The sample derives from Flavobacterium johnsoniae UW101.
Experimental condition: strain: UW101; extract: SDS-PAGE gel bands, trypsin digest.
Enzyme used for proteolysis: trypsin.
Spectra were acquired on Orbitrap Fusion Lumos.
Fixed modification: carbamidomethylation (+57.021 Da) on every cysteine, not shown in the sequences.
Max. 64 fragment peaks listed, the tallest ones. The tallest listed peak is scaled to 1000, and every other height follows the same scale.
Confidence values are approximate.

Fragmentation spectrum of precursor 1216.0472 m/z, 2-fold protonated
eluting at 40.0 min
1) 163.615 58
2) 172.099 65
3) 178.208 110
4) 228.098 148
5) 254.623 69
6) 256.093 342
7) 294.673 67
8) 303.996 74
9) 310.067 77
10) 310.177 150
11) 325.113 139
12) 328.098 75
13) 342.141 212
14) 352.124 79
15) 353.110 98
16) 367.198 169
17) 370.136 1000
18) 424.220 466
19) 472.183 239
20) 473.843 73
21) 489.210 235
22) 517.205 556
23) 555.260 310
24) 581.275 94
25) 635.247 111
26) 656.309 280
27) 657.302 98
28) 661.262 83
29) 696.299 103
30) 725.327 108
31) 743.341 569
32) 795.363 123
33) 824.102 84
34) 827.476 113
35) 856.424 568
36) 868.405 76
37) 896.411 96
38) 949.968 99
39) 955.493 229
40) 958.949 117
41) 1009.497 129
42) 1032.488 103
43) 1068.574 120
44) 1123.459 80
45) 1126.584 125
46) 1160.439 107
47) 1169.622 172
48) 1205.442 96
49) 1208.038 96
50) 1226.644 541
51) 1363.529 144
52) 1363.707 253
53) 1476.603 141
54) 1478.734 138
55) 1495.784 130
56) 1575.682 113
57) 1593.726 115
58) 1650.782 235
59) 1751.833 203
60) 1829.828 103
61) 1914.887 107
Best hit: (+26.02)-NDNFYTGDDHGTLVLSTMGGYK
Match confidence: fairly confident
Modified residues: an acetaldehyde adduct on the N-terminus | Bond coverage: 18 of 21 | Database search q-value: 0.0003
Ions assigned: 228.098 a_2; 256.093 b_2; 310.177 y_2; 342.141 a_3; 352.124 b_3-18; 353.110 b_3-17; 367.198 y_3; 370.136 b_3; 424.220 y_4; 489.210 a_4; 517.205 b_4; 555.260 y_5; 656.309 y_6; 725.327 y_7-18; 743.341 y_7; 856.424 y_8; 955.493 y_9; 1068.574 y_10; 1169.622 y_11; 1205.442 b_10; 1226.644 y_12; 1363.529 b_12; 1363.707 y_13; 1476.603 b_13; 1478.734 y_14; 1575.682 b_14; 1650.782 y_16; 1751.833 y_17; 1914.887 y_18